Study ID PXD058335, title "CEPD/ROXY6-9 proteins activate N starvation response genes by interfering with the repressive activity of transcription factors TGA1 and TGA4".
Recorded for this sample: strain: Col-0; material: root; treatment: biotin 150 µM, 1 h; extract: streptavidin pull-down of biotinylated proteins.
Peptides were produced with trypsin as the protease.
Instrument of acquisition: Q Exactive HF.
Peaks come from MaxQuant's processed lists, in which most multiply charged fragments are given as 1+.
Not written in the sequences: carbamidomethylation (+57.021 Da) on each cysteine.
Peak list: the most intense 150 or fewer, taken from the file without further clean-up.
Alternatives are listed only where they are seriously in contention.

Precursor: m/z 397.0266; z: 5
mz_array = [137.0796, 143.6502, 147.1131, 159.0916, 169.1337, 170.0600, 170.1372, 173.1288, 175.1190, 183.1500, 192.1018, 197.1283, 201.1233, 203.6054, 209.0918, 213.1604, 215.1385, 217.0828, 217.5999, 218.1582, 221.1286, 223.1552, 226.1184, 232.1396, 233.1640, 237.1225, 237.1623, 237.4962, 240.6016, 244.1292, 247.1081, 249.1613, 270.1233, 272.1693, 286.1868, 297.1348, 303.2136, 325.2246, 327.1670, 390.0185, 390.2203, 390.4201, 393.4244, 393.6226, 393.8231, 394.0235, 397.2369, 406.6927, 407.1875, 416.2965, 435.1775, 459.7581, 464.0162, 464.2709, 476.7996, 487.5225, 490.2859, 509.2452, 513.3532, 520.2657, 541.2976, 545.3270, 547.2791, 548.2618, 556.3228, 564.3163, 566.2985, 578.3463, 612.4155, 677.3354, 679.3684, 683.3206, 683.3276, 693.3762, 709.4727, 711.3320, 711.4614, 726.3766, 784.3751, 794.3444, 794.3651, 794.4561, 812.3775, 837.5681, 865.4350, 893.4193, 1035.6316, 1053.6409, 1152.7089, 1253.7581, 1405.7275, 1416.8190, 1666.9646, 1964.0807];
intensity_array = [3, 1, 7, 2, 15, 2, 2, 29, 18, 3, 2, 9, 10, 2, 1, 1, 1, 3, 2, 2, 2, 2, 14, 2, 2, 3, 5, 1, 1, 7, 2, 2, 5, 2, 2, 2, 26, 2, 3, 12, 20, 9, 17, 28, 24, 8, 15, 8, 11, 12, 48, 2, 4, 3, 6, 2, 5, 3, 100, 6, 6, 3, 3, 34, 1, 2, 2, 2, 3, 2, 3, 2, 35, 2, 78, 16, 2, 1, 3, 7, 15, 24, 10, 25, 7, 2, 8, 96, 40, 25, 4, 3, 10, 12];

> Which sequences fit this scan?
* QWHLYTVTDKPVPIKR 0.99

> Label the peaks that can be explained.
{"159.0916": "imm(W)", "169.1337": "internal PV-CO", "170.1372": "internal PV-CO 13C", "173.1288": "internal TV-CO", "175.1190": "y1", "197.1283": "internal PV", "201.1233": "internal TV", "217.0828": "internal TD", "217.5999": "b3-H2O²⁺", "237.1623": "y6³⁺", "237.4962": "y6³⁺ 13C", "244.1292": "internal DK", "286.1868": "y2-NH3", "297.1348": "b2-H2O", "303.2136": "y2", "325.2246": "internal KPV", "393.4244": "prec-H2O⁵⁺", "393.6226": "prec-NH3⁵⁺", "393.8231": "prec-NH3⁵⁺ 13C", "394.0235": "prec-NH3⁵⁺ 13C2", "406.6927": "b6-NH3²⁺", "416.2965": "y3", "435.1775": "b3-NH3", "476.7996": "y8²⁺", "513.3532": "y4", "547.2791": "b4-H2O", "548.2618": "b4-NH3", "556.3228": "y14³⁺", "612.4155": "y5", "709.4727": "y6", "812.3775": "b6-NH3", "837.5681": "y7", "1035.6316": "y9-H2O", "1053.6409": "y9", "1152.7089": "y10", "1253.7581": "y11", "1416.8190": "y12", "1666.9646": "y14"}

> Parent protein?
Acetyl-CoA carboxylase 1 (ACC1, Q38970), residues 1289 to 1304 (shared; other genes: 3).